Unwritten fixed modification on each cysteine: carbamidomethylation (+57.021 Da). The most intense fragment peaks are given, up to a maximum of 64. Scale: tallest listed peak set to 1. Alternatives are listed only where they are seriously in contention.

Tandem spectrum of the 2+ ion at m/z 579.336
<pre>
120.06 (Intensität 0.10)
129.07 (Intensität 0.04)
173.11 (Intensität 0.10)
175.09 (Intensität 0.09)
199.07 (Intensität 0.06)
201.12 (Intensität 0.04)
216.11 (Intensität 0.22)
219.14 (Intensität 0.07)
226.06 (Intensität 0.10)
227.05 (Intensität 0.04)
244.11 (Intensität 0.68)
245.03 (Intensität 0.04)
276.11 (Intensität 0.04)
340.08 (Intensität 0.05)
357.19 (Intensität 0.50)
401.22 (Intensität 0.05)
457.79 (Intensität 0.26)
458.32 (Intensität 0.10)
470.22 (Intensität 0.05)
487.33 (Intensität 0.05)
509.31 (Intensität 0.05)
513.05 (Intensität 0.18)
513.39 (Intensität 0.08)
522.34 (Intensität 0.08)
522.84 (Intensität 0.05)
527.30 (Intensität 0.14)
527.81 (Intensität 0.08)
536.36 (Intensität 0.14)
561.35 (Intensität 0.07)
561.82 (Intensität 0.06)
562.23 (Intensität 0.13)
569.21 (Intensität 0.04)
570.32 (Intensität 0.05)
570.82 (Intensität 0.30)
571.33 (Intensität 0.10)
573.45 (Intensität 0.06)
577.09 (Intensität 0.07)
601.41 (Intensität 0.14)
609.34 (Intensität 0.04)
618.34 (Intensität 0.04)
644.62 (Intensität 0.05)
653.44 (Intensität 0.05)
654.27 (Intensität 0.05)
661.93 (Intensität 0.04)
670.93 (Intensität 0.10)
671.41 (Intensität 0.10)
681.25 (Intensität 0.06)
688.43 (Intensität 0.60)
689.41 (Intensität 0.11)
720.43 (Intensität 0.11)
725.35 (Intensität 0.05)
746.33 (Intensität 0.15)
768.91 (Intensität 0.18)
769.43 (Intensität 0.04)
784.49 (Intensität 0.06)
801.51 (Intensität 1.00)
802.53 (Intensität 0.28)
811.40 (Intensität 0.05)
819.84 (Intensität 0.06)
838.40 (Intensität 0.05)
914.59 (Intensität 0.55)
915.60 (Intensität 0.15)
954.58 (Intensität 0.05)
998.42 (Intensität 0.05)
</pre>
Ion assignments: {"y1": 175.09, "y4": 487.33, "y5": 601.41, "y6": 688.43, "y7": 801.51, "y7 2+": 401.22, "y8": 914.59, "y8 2+": 457.79, "y9 2+": 522.34, "b2": 244.11, "b3": 357.19, "b4": 470.22, "y7-NH3": 784.49, "y9-H2O 2+": 513.39, "b2-H2O": 226.06, "b3-NH3": 340.08, "b6-H2O": 653.44, "b7-NH3": 725.35, "b8-NH3": 838.40, "a2": 216.11, "b6 or y6-NH3": 671.41, "prec-H2O 2+": 570.32, "y6 isotope": 689.41, "y7 isotope": 802.53, "y8 isotope": 915.60}
Top candidate: NEILSNALKR (0.99)
PTMs: none
Formula: C49H88N16O16
Theoretical neutral mass: 1156.6564 Da
Bond coverage: 7 of 9
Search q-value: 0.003
Species: Homo sapiens
Observed mass: 1156.657 Da
Order not fixed by the main ion series: A7-K9

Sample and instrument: Organism of origin: Homo sapiens. Enzyme: trypsin. The mass spectrometer used was Orbitrap Fusion Lumos, with HCD as the fragmentation method. Low-resolution MS/MS; allow 0.5 m/z on fragment masses.